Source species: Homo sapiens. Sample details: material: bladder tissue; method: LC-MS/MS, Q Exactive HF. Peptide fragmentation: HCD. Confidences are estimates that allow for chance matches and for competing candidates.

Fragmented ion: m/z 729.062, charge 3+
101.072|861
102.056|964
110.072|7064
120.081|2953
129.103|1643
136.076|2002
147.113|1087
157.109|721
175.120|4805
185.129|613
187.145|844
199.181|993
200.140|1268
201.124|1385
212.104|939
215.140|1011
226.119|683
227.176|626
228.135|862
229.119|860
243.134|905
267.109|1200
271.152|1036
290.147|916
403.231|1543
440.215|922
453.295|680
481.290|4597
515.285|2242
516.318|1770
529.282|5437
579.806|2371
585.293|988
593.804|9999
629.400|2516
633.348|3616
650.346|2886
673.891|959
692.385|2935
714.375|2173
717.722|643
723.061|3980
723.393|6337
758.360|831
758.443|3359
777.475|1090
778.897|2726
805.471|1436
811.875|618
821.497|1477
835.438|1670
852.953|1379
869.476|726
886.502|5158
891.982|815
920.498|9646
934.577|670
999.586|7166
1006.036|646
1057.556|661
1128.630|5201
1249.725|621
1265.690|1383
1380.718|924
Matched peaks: [(175.120, "y1 +R"), (290.147, "y2 +D"), (403.231, "y3 +I"), (516.318, "y4 +L"), (629.400, "y5 +L"), (758.443, "y6 +E"), (886.502, "y7 +Q"), (999.586, "y8 +L"), (1128.630, "y9 +E"), (1265.690, "y10 +H"), (633.348, "y10(2+)"), (1380.718, "y11 +D"), (852.953, "y14(2+) +PNI"), (271.152, "b2 +RN"), (481.290, "b4 +PL"), (692.385, "b6 +PN"), (805.471, "b7 +I"), (920.498, "b8 +D"), (1057.556, "b9 +H"), (529.282, "b9(2+)"), (593.804, "b10(2+) +E"), (650.346, "b11(2+) +L"), (714.375, "b12(2+) +Q"), (778.897, "b13(2+) +E"), (835.438, "b14(2+) +L"), (891.982, "b15(2+) +L"), (1006.036, "b17(2+) +ID"), (157.109, "y1-18"), (869.476, "y7-17"), (585.293, "b10-17(2+)"), (453.295, "a4"), (777.475, "a7"), (723.061, "parent-18(3+)"), (723.393, "parent-17(3+)"), (199.181, "LL-28 internal"), (200.140, "NI-28 internal"), (201.124, "ID-28 internal"), (212.104, "NP internal"), (215.140, "EL-28 internal"), (227.176, "LL internal"), (228.135, "NI internal"), (229.119, "ID internal"), (243.134, "EL internal"), (267.109, "HE internal"), (440.215, "PNID internal"), (101.072, "Q immonium"), (102.056, "E immonium"), (110.072, "H immonium")]
ID: RNPLPNIDHELQELLIDR (high)
PTMs: none
Formula: C95H157N29O30
Share of listed intensity explained: 86%
Backbone bonds with an ion: 14 of 17
From protein: RNA-binding protein NOB1 (NOB1, Q9ULX3)
Location: 161-178
Stretches of unproven order: R1-N2, P3-L4, P5-N6